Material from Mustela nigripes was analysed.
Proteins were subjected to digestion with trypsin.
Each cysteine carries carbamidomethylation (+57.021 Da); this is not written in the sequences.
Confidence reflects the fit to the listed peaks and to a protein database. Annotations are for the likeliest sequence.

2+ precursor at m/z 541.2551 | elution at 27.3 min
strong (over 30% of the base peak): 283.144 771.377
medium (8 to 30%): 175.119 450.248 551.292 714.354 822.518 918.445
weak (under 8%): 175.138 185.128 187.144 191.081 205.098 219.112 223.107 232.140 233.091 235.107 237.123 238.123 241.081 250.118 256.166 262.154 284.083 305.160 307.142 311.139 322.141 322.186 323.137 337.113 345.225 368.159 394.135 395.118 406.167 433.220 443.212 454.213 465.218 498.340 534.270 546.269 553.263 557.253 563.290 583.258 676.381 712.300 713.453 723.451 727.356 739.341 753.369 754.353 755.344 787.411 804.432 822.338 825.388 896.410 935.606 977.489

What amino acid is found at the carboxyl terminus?
The residue is arginine (R).

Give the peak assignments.
175.119 -> y1, 322.186 -> y2, 450.248 -> y4, 551.292 -> y5, 714.354 -> y6, 771.377 -> y7, 918.445 -> y8, 311.139 -> b2, 368.159 -> b3, 305.160 -> y2-NH3, 433.220 -> y4-NH3, 534.270 -> y5-NH3, 753.369 -> y7-H2O, 754.353 -> y7-NH3, 283.144 -> a2, 205.098 -> internal FG, 219.112 -> internal AF, 322.141 -> internal GYT

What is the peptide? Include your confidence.
YFGYTGAFR
Confidence: probable

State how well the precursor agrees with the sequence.
The error is -6.7 ppm, given a calculated m/z of 541.2587.

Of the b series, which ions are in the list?
b2 and b3.